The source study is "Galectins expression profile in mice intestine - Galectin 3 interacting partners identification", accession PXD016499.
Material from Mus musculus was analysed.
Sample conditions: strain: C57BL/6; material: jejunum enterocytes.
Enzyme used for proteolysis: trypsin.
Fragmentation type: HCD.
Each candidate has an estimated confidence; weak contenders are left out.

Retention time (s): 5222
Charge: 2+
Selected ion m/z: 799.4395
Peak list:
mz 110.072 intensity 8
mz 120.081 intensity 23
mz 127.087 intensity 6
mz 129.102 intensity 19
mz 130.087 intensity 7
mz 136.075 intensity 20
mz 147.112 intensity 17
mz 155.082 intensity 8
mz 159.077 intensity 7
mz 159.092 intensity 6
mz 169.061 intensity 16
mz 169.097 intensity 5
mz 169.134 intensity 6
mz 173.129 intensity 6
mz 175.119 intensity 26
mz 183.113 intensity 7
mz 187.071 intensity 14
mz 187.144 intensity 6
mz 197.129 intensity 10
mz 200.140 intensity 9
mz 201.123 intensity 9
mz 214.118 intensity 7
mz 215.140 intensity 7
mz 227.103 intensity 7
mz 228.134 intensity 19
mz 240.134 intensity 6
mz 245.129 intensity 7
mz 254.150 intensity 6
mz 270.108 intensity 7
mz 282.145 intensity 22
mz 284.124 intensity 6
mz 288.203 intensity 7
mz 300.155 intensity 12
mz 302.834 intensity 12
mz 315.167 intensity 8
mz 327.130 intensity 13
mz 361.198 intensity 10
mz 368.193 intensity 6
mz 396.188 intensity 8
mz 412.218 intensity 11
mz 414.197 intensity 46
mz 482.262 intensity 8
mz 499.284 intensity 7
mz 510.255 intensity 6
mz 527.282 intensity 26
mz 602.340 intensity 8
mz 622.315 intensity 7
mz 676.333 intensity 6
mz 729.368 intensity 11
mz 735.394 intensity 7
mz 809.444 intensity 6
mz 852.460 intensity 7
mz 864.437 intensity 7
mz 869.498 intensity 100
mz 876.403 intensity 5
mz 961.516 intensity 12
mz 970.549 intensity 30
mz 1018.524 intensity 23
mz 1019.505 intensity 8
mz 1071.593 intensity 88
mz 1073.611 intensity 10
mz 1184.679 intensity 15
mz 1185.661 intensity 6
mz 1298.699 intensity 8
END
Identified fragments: 175.119 y1, 361.198 y2, 602.340 y4, 869.498 y7, 970.549 y8, 1071.593 y9, 1184.679 y10, 187.071 b2, 300.155 b3, 414.197 b4, 527.282 b5, 169.061 b2-H2O, 282.145 b3-H2O, 396.188 b4-H2O, 510.255 b5-NH3, 159.077 a2, 499.284 a5, 127.087 internal PG-CO, 155.082 internal PG, 173.129 internal SL-CO, 183.113 internal SL-H2O, 187.144 internal IT-CO, 197.129 internal IT-H2O, 200.140 internal LN-CO, 201.123 internal SL, 215.140 internal IT, 228.134 internal LN, 315.167 internal SLN, 159.092 imm(W)
Sequence: [Acetyl]-GSLNITTPGIQIWR (85%)
Theoretical neutral mass: 1596.8624 Da | Error: +1.3 ppm | Explained intensity: 62% | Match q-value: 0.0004 | From protein: Villin-1 (Vil1, Q62468) | Location: 10-23 | Taxon: Mus musculus | Observed mass: 1596.864 Da | Stretches of unproven order: G1-S2, P8-I10, Q11-I12